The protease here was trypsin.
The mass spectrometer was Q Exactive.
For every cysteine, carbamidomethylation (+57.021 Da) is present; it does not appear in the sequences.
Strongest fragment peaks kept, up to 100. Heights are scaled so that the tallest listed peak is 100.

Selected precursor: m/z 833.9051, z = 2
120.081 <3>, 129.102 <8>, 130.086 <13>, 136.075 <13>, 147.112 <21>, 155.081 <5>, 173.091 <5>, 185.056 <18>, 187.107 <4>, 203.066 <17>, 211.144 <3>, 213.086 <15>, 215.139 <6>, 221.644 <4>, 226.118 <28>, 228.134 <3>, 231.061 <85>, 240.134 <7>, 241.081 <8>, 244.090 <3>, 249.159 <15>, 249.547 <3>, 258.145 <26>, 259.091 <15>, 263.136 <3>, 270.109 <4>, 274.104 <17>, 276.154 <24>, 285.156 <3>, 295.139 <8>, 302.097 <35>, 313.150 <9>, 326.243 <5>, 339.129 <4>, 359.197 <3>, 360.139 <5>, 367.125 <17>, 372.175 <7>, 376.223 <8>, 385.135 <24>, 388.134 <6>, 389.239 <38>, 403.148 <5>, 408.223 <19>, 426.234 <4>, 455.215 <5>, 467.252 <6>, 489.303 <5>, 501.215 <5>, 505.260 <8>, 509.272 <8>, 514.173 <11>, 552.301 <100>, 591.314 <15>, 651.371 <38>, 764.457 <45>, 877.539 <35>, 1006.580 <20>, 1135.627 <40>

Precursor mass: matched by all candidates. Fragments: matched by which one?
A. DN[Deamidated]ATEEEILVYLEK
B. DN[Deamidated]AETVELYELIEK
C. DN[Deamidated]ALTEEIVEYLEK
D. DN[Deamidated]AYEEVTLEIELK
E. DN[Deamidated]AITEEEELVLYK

Answer: A
Ion types: b and y; matched: 12 for A, 6 for B, 6 for C, 4 for D and 4 for E.

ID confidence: secure, 98%
Fragment matches: y4 = 552.301, b2 = 231.061, y6 = 764.457, y9 = 1135.627, y5 = 651.371, y3 = 389.239, b3 = 302.097, y7 = 877.539, y2-H2O = 258.145, b4-H2O = 385.135, y2 = 276.154, y1 = 147.112, y8 = 1006.580, a2 = 203.066, a3 = 274.104, int EE = 259.091, immonium Y = 136.075, y1-NH3 = 130.086, b5-H2O = 514.173, int LVY = 376.223, y1-H2O = 129.102, int EE-H2O = 241.081, int EEI = 372.175, int EEE = 388.134, int AT = 173.091, int EEEI = 501.215, int AT-H2O = 155.081, int TEE = 360.139, int ILVY = 489.303, b4 = 403.148, int ILV = 326.243, int VY = 263.136